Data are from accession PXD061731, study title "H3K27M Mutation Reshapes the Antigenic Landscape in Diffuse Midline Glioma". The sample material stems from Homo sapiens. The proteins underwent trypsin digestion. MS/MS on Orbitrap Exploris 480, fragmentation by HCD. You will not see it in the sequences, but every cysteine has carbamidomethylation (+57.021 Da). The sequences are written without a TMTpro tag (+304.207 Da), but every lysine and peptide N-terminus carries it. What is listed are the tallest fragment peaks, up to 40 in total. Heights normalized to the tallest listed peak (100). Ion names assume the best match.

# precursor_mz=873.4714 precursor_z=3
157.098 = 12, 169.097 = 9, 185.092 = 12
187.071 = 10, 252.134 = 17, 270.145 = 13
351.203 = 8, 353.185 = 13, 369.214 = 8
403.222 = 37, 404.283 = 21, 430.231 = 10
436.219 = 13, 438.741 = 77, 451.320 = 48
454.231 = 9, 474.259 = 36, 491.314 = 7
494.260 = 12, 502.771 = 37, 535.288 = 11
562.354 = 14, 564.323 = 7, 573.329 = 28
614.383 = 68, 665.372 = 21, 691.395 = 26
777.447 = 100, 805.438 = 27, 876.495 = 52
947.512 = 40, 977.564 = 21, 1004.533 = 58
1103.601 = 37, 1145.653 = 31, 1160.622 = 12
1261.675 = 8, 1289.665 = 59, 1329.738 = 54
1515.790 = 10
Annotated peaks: {"y1 +K": 451.320, "y2 +Y": 614.383, "y3 +Y": 777.447, "y5 +TV": 977.564, "y7 +PA": 1145.653, "y7++": 573.329, "y9 +PS": 1329.738, "y9++": 665.372, "y11 +GE": 1515.790, "b1 +V": 404.283, "b2 +S": 491.314, "b3 +A": 562.354, "b4 +E": 691.395, "b5 +N": 805.438, "b7 +AA": 947.512, "b8 +G": 1004.533, "b9 +V": 1103.601, "b10 +G": 1160.622, "b11 +E": 1289.665, "y7-H2O++": 564.323, "a11": 1261.675, "internal GV": 157.098, "internal PA": 169.097, "internal PS": 185.092, "internal GE": 187.071, "internal PAT-H2O": 252.134, "internal PAT": 270.145, "internal PSPA": 353.185, "internal PATV": 369.214, "internal PSPAT": 454.231}
Likeliest peptide: VSAENAAGVGEPSPATVYYK, probability 0.99
PTMs: only the fixed ones | Calculated mass: 2617.3885 Da | Precursor error: +1.5 ppm | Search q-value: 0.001 | Taxon: Homo sapiens | Precursor neutral mass: 2617.392 Da